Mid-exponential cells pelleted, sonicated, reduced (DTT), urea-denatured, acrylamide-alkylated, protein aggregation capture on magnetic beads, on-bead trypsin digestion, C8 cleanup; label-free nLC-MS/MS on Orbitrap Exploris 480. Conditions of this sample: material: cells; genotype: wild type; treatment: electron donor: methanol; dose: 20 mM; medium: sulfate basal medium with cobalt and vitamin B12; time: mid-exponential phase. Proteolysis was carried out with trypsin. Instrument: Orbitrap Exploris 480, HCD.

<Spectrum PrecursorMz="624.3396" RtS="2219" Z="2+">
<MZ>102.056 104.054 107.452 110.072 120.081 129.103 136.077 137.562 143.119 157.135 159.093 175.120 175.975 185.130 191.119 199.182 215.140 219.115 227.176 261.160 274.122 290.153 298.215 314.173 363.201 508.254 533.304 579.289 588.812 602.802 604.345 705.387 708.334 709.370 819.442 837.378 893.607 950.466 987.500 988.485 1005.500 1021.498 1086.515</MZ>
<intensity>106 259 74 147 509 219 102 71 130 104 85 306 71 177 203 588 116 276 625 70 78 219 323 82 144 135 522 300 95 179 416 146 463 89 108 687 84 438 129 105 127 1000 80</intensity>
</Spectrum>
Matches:
  LLALEEAFADR - high, 99%
Calculated monoisotopic mass: 1246.6558 Da
Precursor error: +7.1 ppm
Bonds covered: 7 of 10
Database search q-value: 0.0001
Protein match: histidine kinase (C3Y92_19160, A0A4P6HR74)
Residues the ladder does not order: F8-D10
Fragment matches: 175.120: y1 | 508.254: y4 | 579.289: y5 | 290.153: y5(2+) | 708.334: y6 | 837.378: y7 | 950.466: y8 | 1021.498: y9 | 227.176: b2 | 298.215: b3 | 199.182: a2 | 157.135: internal LA-CO | 185.130: internal LA | 314.173: internal ALE | 102.056: E immonium | 120.081: F immonium
Probably mixed in: FAAMAEIMGENTAGLSTR (3+, m/z 623.97): 219.115: b2 | 363.201: y3 | 533.304: y5 | 604.345: y6 | 705.387: y7 | 1005.500: y10